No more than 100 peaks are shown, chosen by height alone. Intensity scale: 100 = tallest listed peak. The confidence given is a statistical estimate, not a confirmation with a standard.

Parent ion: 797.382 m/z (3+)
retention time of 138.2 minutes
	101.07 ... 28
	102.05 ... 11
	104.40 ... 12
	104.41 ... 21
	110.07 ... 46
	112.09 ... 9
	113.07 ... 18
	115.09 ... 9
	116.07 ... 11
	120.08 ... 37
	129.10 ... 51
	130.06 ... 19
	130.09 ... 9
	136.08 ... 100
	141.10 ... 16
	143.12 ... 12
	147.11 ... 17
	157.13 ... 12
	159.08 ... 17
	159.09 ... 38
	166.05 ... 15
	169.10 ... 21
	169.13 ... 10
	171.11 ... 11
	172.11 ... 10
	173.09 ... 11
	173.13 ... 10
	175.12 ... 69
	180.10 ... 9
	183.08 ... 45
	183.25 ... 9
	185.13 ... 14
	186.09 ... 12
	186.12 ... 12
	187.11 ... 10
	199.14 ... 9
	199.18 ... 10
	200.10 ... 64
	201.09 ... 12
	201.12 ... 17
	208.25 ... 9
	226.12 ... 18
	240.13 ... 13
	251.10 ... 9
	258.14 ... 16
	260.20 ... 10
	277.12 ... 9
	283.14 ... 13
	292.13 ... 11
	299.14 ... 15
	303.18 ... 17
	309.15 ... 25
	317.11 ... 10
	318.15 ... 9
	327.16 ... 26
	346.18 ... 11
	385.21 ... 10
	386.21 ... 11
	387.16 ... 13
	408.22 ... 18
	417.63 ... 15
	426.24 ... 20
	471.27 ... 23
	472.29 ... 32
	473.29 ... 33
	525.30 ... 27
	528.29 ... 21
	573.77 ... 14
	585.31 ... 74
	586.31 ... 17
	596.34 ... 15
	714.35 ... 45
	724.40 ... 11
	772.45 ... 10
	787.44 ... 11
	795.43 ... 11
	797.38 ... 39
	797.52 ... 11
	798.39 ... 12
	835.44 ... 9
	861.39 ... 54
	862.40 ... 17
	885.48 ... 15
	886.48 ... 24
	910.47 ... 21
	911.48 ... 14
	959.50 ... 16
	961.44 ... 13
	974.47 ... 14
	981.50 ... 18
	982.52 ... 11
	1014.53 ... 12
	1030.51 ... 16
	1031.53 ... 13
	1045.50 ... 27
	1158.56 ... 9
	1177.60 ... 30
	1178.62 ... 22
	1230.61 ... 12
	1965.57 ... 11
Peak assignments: 175.12 y(1); 303.18 y(2); 471.27 y(4); 528.29 y(5); 585.31 y(6); 714.35 y(7); 861.39 y(8); 974.47 y(9); 1045.50 y(10); 1230.61 y(12); 200.10 b(2); 724.40 b(8); 795.43 b(9); 910.47 y(9)-CH4SO; 981.50 y(10)-CH4SO; 183.08 b(2)-NH3; 172.11 a(2); 226.12 internal PAG; 240.13 internal GTV-H2O; 258.14 internal GTV; 283.14 internal GGPA; 317.11 internal SDN; 327.16 internal PAGT; 426.24 internal PAGTV; 525.30 internal PAGTVV; 101.07 imm Q; 102.05 imm E; 112.09 imm R-NH3; 136.08 imm Y; 586.31 y(6) isotope; 862.40 y(8) isotope
Peptide: AQPAGTVVAYSDNAAIM[+15.9949]EGGPAQR
Match probability: 0.99
Runners-up: none
Modifications: oxidation on M17
Elemental formula: C100H160N30O36S
Calculated mass: 2389.1332 Da
Bond coverage: 13 of 23
Protein match: Phosphoribosylformylglycinamidine synthase (purL, A0ABR4RA34)
Residues: 256-279
Order taken from the database: A1-Q2, P3-V8, Y10-D12, N13-A14, P21-A22

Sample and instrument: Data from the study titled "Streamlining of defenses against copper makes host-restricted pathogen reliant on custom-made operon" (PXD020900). Taxonomy: Bordetella bronchiseptica. Sample conditions: material: cells; medium: Stainer-Scholte medium. Digestion of the proteins employed trypsin. Spectra were acquired on Q Exactive.